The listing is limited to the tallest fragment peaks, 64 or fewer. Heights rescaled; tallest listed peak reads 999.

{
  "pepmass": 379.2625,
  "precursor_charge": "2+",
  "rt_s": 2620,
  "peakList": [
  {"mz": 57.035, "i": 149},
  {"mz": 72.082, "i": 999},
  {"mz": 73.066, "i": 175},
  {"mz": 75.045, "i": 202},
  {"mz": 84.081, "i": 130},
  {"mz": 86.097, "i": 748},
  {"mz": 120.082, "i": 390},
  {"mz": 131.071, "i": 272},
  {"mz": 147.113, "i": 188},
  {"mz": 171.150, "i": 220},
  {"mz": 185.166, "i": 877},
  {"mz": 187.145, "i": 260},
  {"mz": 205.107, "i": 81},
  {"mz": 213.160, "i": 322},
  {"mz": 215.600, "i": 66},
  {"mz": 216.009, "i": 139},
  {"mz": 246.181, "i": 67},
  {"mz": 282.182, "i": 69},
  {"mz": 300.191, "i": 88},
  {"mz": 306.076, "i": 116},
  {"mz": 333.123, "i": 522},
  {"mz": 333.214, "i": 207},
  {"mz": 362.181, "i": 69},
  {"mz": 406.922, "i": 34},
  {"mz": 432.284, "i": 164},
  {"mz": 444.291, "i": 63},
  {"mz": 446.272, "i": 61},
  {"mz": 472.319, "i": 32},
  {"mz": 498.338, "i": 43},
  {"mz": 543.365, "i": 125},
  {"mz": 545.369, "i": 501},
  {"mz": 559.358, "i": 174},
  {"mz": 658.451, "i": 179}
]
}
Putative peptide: VLLVSVK (confident)
PTMs: none; Mass error: -0.6 ppm; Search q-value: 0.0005; Protein: DNA/RNA-binding protein ALBA4 (ALBA4, A0A5K1K8Y8); Location: 24-30; Observed mass: 756.510 Da; Order not shown by the fragments: none
Assignments: 147.11 is y1 | 246.18 is y2 | 333.21 is y3 | 432.28 is y4 | 545.37 is y5 | 658.45 is y6 | 213.16 is b2 | 185.17 is a2 | 282.18 is int. LVS-H2O | 300.19 is int. LVS | 72.08 is Imm-V | 84.08 is Imm-K-NH3 | 86.10 is Imm-L/I

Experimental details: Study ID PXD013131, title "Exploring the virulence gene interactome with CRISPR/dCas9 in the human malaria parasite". This one is from Plasmodium falciparum 3D7. Experimental condition: strain: 3D7. Protease for the digest: trypsin. Note that the data were acquired on Q Exactive HF-X with HCD fragmentation.